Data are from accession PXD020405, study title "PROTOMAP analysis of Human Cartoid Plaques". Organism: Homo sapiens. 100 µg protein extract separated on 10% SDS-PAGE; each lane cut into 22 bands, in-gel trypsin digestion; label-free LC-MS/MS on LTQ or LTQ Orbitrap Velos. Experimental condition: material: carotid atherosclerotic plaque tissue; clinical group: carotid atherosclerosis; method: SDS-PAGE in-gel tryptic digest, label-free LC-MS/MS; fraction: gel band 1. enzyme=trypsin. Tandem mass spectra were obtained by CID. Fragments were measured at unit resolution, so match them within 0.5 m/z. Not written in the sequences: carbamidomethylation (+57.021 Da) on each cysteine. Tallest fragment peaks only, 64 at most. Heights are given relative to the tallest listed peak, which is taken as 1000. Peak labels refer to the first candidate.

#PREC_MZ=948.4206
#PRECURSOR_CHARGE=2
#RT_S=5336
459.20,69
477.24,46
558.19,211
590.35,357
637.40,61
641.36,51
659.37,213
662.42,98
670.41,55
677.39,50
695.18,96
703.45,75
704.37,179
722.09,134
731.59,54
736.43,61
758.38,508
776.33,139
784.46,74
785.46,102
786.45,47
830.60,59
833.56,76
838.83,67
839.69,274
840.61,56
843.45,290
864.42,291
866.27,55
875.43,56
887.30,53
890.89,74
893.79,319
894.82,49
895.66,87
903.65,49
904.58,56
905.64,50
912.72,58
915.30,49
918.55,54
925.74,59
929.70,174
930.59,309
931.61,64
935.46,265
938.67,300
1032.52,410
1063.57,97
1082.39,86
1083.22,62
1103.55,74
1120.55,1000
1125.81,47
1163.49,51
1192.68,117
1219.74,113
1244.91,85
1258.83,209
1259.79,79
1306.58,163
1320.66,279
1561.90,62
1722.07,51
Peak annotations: 590.35 [y5], 704.37 [y6], 864.42 [y7], 935.46 [y8], 1063.57 [y9], 1120.55 [y10], 1219.74 [y11], 1320.66 [y12], 890.89 [y16++], 477.24 [b4], 677.39 [b6], 776.33 [b7], 833.56 [b8], 1032.52 [b10], 1192.68 [b11], 1306.58 [b12], 1561.90 [b15], 918.55 [y8-NH3], 1103.55 [y10-NH3], 459.20 [b4-H2O], 558.19 [b5-H2O], 659.37 [b6-H2O], 758.38 [b7-H2O]
Best match: [+27.9949]-SPYTVTVGQACNPSACR
P(correct): 85%
Alternative assignments: S[+27.9949]PYTVTVGQACNPSACR - 5%
Calculated monoisotopic mass: 1894.8302 Da; Precursor mass error: -1.9 ppm; Share of listed intensity explained: 54%; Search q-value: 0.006; Source protein: Filamin-A (FLNA, P21333); Residues: 468-484; Species: Homo sapiens; Measured neutral mass: 1894.827 Da